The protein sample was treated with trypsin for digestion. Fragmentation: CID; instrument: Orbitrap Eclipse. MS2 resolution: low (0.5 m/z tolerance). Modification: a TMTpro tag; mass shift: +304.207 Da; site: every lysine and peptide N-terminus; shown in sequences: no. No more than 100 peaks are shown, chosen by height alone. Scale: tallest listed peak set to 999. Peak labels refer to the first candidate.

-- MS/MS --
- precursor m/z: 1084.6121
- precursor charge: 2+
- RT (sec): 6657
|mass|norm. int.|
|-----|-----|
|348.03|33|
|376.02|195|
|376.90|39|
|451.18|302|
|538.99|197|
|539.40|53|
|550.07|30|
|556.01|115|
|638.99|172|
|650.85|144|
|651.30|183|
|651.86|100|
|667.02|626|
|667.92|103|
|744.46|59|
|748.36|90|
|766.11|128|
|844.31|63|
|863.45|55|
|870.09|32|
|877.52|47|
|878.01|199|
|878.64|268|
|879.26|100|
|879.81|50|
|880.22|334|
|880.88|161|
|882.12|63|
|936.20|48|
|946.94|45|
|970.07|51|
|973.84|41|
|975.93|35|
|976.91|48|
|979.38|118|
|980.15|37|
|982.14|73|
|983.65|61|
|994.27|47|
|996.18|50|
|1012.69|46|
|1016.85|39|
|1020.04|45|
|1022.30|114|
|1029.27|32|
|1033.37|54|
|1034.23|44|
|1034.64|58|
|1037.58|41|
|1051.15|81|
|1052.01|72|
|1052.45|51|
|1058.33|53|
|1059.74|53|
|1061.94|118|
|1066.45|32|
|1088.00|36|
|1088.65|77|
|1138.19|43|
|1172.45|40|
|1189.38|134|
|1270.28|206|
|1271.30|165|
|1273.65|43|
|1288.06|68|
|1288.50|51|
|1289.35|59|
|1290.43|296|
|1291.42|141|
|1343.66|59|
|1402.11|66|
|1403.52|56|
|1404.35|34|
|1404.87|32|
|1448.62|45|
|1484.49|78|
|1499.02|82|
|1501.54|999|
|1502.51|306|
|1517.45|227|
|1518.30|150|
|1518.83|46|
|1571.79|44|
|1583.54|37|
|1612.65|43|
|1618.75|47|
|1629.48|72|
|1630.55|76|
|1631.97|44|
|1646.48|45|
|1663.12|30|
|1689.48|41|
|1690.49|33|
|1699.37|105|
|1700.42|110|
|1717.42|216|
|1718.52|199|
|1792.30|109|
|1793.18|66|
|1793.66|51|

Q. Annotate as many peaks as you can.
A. 1501.54 (y11+); 667.02 (b3+); 880.22 (y5+); 1502.51 (y11+ M+1); 451.18 (y1+); 1290.43 (y9+); 1517.45 (b11+); 1717.42 (b13+); 1270.28 (b9-H2O+); 1718.52 (b13+ M+1); 878.01 (b5+); 538.99 (b2+); 376.02 (b1+); 651.30 (y3+); 638.99 (a3+); 1271.30 (b9-H2O+ M+1); 1518.30 (b11+ M+1); 1291.42 (y9+ M+1); 1189.38 (b8+); 766.11 (y4+); 979.38 (y6+); 667.92 (b3+ M+1); 1484.49 (y11-NH3+); 1630.55 (y12+ M+1); 1629.48 (y12+); 1288.50 (b9+); 1618.75 (b12+); 1612.65 (y12-NH3+); 1172.45 (b8-NH3+); 376.90 (b1+ M+1); 348.03 (a1+); 550.07 (y2+)

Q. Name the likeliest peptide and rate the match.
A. AYQPNPITVNDTVK, 0.99

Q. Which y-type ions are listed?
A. y1, y2, y3, y4, y5, y6, y9, y11 and y12.

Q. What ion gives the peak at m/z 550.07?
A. m/z 550.07 corresponds to y2+, i.e. the last 2 residues (VK), charge 1+.

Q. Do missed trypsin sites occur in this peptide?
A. It has none.